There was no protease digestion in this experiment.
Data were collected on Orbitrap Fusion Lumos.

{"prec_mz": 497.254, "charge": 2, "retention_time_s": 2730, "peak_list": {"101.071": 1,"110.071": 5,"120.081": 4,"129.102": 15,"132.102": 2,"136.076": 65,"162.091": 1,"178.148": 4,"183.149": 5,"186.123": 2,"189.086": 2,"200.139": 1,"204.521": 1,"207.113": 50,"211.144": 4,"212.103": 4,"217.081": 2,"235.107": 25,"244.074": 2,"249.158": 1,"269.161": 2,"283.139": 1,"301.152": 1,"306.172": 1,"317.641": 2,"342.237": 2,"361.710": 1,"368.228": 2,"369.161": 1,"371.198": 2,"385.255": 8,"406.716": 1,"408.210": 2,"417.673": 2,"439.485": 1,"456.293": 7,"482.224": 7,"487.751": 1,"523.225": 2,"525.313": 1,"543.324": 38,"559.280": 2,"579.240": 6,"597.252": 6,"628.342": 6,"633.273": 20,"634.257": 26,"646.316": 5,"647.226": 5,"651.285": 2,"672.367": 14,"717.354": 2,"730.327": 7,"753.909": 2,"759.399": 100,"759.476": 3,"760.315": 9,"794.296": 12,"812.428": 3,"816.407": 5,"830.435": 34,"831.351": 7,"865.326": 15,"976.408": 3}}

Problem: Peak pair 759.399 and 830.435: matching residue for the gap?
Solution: The gap is 71.036, which matches alanine (A), residue mass 71.037.

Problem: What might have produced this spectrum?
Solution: YASESAPRL
Certainty: firm

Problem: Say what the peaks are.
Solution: y1 = 132.102, imm. Y = 136.076, internal-SE-CO = 189.086, a2 = 207.113, internal-SE = 217.081, b2 = 235.107, y3-NH3 = 368.228, y7-H2O++ = 371.198, y3 = 385.255, y8-H2O++ = 406.716, y4 = 456.293, y5-H2O = 525.313, y5 = 543.324, y6 = 672.367, y7 = 759.399, y8-H2O = 812.428, y8 = 830.435

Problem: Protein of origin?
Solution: 3-oxo-5-alpha-steroid 4-dehydrogenase 1 (SRD5A1, P18405), residues 71 to 79.